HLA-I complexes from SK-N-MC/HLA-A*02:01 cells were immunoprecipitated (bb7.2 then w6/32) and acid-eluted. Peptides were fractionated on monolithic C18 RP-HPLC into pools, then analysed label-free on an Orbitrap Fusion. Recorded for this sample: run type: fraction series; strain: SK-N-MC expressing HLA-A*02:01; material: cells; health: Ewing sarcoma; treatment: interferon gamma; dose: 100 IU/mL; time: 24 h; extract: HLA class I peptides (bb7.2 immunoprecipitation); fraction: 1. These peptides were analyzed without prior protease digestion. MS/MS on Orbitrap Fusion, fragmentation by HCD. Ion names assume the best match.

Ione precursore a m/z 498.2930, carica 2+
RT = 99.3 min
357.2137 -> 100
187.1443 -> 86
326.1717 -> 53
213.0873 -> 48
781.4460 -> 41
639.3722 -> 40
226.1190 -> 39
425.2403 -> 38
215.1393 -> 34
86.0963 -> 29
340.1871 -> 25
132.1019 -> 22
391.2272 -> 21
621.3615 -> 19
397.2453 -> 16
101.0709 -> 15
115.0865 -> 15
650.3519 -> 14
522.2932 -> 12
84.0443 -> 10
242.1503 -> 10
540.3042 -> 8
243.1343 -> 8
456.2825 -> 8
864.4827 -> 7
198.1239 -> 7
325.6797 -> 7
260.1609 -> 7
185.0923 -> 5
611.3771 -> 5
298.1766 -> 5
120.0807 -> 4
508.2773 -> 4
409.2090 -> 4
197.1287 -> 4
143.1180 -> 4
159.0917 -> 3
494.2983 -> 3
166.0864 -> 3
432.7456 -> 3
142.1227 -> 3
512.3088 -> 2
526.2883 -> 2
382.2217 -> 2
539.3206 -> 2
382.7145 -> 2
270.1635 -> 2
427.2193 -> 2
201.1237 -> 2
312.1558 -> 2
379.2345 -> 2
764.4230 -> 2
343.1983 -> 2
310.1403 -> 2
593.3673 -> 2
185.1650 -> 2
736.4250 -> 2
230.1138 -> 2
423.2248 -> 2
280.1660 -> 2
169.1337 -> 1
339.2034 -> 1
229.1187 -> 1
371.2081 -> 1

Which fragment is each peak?
y1+ +L (132.1019) | y2+ +Q (260.1609) | y3+ +P (357.2137) | y4+ +V (456.2825) | y7+ +PDL (781.4460) | b2+ +TL (215.1393) | b4+ +PD (427.2193) | b5+ +L (540.3042) | b6+ +V (639.3722) | b7+ +P (736.4250) | b8+ +Q (864.4827) | y2-H2O+ (242.1503) | y2-NH3+ (243.1343) | y3-H2O+ (339.2034) | y3-NH3+ (340.1871) | y7-NH3+ (764.4230) | b2-H2O+ (197.1287) | b4-H2O+ (409.2090) | b5-H2O+ (522.2932) | b6-H2O+ (621.3615) | a2+ (187.1443) | a5+ (512.3088) | a6+ (611.3771) | internal PD-CO (185.0923) | internal PQ-CO (198.1239) | internal DL-CO (201.1237) | internal PD (213.0873) | internal PQ (226.1190) | internal DL (229.1187) | internal LPD (326.1717) | internal PDLV (425.2403) | internal PDLVPQ (650.3519) | Q-NH3 immonium (84.0443) | L/I immonium (86.0963) | Q immonium (101.0709)

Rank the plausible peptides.
* TLPDLVPQL [0.99]

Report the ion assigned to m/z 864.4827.
For m/z 864.4827, the assignment is b8+: the first 8 residues (TLPDLVPQ), charge 1+.

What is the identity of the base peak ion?
mz=357.2137; ion=y3+; description=the last 3 residues (PQL), charge 1+

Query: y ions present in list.
y1, y2, y3, y4 and y7.

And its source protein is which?
WD repeat-containing protein 43 (WDR43, Q15061), residues 540 to 548.